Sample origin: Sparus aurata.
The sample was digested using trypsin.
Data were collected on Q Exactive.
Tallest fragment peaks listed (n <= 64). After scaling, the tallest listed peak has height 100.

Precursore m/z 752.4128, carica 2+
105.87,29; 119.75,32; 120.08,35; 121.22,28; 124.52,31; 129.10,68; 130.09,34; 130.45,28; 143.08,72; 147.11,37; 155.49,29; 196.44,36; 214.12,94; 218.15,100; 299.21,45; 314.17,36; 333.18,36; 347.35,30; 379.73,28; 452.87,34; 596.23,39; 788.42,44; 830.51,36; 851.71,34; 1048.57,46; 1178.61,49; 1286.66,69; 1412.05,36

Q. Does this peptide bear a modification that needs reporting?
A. Nope.

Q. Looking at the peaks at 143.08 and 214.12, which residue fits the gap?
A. That is a gap of 71.04, so it matches alanine (A) (residue mass 71.04).

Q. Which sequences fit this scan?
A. AAALEFLGRLEDAK [very high, 99%]

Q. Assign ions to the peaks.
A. 218.15: y2 | 214.12: b3 | 143.08: b2 | 1286.66: b12 | 129.10: y1-H2O | 1048.57: y9 | 788.42: y7 | 147.11: y1 | 314.17: internal-ALE | 333.18: y3 | 120.08: imm F | 130.09: y1-NH3